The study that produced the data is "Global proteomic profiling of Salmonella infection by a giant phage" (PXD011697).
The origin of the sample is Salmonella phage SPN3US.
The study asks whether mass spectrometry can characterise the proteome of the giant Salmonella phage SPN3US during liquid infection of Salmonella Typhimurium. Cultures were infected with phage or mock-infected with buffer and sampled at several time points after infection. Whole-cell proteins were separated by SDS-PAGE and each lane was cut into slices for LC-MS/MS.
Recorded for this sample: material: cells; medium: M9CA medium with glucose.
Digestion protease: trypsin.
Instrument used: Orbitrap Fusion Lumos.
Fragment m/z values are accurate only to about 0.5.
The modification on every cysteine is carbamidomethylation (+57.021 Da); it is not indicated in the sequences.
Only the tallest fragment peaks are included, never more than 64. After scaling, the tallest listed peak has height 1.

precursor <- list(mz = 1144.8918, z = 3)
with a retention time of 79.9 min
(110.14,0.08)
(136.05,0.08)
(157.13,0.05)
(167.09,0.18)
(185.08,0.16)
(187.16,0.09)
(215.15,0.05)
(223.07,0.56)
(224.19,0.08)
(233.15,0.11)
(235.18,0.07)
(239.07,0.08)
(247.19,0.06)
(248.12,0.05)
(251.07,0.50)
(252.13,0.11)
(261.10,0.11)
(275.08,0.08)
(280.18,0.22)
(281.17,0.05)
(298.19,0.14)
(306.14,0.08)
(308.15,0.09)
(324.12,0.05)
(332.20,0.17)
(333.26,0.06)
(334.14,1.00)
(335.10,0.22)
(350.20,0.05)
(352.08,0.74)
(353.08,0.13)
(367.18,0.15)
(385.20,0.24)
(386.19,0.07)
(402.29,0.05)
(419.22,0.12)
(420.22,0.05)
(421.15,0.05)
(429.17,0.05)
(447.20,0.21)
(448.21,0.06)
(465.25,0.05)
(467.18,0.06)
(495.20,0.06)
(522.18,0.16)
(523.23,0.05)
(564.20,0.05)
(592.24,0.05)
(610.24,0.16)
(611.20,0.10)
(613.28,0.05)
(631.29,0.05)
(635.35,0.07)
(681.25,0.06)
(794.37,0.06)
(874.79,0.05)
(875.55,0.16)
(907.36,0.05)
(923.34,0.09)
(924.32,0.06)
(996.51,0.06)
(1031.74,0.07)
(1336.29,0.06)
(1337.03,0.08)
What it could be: {"SYTLPSLPYAYDALEPHFDKQTMEIHHTK": 0.90}
Interpreted peaks:
(110.14,0.08) immonium H
(136.05,0.08) immonium Y
(157.13,0.05) none
(167.09,0.18) none
(185.08,0.16) none
(187.16,0.09) none
(215.15,0.05) none
(223.07,0.56) a2
(224.19,0.08) none
(233.15,0.11) b2-H2O or b4++
(235.18,0.07) none
(239.07,0.08) none
(247.19,0.06) none
(248.12,0.05) none
(251.07,0.50) b2
(252.13,0.11) none
(261.10,0.11) none
(275.08,0.08) none
(280.18,0.22) none
(281.17,0.05) none
(298.19,0.14) none
(306.14,0.08) none
(308.15,0.09) none
(324.12,0.05) a3
(332.20,0.17) none
(333.26,0.06) none
(334.14,1.00) b3-H2O
(335.10,0.22) none
(350.20,0.05) none
(352.08,0.74) b3
(353.08,0.13) b3 iso1
(367.18,0.15) y3-H2O
(385.20,0.24) y3
(386.19,0.07) y3 iso1
(402.29,0.05) none
(419.22,0.12) none
(420.22,0.05) none
(421.15,0.05) none
(429.17,0.05) none
(447.20,0.21) b4-H2O
(448.21,0.06) none
(465.25,0.05) b4
(467.18,0.06) none
(495.20,0.06) none
(522.18,0.16) y4
(523.23,0.05) y4 iso1
(564.20,0.05) none
(592.24,0.05) none
(610.24,0.16) none
(611.20,0.10) none
(613.28,0.05) none
(631.29,0.05) b6-H2O
(635.35,0.07) y5
(681.25,0.06) none
(794.37,0.06) none
(874.79,0.05) y14++
(875.55,0.16) none
(907.36,0.05) none
(923.34,0.09) none
(924.32,0.06) none
(996.51,0.06) y8
(1031.74,0.07) y17++
(1336.29,0.06) y22++
(1337.03,0.08) none